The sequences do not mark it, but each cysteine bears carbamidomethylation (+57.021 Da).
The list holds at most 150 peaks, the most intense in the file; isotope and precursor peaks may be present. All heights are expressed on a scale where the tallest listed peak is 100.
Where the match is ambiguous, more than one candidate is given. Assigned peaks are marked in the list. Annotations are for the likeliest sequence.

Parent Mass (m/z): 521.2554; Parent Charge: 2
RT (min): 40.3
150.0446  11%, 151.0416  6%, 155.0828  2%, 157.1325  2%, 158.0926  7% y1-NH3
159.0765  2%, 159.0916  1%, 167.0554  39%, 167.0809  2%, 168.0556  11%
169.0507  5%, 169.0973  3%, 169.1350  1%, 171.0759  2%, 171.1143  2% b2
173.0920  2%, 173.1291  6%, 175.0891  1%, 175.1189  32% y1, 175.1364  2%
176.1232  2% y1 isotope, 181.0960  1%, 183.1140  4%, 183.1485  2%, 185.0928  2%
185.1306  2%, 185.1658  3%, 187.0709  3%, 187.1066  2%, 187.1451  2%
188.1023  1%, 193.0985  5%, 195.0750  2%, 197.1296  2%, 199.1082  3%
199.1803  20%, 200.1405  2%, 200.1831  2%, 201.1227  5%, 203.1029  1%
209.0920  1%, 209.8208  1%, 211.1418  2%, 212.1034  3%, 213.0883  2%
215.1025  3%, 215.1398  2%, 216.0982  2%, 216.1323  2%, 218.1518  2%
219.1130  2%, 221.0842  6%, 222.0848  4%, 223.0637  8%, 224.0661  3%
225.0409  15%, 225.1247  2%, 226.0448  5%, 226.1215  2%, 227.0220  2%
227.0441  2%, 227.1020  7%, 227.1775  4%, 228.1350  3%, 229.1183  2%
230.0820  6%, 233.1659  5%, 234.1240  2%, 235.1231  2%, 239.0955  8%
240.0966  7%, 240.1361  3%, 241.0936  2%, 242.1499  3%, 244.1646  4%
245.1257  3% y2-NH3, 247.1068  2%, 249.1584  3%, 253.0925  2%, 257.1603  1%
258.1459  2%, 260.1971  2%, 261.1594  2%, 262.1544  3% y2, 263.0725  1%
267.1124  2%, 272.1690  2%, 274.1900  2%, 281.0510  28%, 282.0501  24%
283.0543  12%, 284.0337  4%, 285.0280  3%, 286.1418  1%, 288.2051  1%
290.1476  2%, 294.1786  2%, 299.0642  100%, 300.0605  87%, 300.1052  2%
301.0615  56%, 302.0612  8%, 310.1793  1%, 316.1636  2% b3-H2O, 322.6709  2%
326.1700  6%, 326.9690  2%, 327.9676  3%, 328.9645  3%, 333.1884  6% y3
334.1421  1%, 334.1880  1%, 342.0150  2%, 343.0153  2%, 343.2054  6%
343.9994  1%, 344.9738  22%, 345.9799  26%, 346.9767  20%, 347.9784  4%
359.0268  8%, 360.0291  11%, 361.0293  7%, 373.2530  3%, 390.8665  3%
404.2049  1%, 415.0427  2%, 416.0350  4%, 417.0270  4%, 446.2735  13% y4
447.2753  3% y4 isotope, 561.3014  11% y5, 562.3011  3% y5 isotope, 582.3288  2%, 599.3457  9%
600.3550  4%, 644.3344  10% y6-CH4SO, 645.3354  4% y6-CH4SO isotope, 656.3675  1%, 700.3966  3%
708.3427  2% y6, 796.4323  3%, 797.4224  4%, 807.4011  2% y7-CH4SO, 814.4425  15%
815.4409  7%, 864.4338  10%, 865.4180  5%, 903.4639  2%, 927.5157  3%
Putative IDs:
- LGYM(+15.99)DLASR | fairly confident
Modified residues: oxidation on M4
Precursor error: +0.2 ppm
Matched intensity: 11%
Bonds covered: 7 of 8
Protein match: Leucyl-cystinyl aminopeptidase (LNPEP, Q9UIQ6)
Species: Homo sapiens
Observed mass: 1040.496 Da

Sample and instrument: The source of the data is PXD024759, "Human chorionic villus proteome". The sample derives from Homo sapiens. Sample details: material: chorionic villus. Digestion was done with trypsin. MS/MS acquired on Q Exactive.